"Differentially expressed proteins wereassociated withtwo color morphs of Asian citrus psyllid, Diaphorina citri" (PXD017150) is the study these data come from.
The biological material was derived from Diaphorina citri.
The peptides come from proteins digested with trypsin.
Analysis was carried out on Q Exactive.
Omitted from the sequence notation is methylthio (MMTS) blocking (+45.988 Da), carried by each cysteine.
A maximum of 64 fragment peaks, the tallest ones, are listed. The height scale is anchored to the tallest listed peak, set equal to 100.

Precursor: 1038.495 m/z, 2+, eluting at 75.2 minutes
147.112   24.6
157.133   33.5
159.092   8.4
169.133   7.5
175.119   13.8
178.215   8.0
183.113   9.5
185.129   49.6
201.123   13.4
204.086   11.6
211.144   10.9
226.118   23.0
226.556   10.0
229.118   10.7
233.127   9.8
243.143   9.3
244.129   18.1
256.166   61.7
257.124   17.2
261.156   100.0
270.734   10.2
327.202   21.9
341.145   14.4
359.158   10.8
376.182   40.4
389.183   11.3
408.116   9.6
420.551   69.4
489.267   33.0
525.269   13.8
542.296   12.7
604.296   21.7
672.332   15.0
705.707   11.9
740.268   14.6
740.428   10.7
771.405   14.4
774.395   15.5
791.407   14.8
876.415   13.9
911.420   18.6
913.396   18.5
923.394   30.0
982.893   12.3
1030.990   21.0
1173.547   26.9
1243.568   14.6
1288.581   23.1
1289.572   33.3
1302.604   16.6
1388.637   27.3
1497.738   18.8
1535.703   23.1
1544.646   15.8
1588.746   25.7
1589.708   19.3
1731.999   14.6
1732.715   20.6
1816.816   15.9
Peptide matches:
1) ALAANTFVDHLCGLDIDNK (secure)
Modified residues: only the fixed ones; Elemental formula: C89H142N24O29S2; Calculated monoisotopic mass: 2074.9816 Da; Intensity explained: 52%; Bond coverage: 13 of 18; Measured neutral mass: 2074.975 Da; Order taken from the database: A1-L2, N5-T6, F7-V8, H10-L11, G13-L14
Peak identities: y1 at 147.112, a2 at 157.133, b2 at 185.129, LD-CO internal at 201.123, LD internal at 229.118, y2-H2O at 243.143, y2-NH3 at 244.129, b3 at 256.166, AAN internal at 257.124, y2 at 261.156, b4 at 327.202, y3-NH3 at 359.158, y3 at 376.182, y4 at 489.267, b6-NH3 at 525.269, b6 at 542.296, y5 at 604.296, b7-NH3 at 672.332, b8-NH3 at 771.405, y7 at 774.395, y8 at 923.394, y10 at 1173.547, y11 at 1288.581, b12 at 1302.604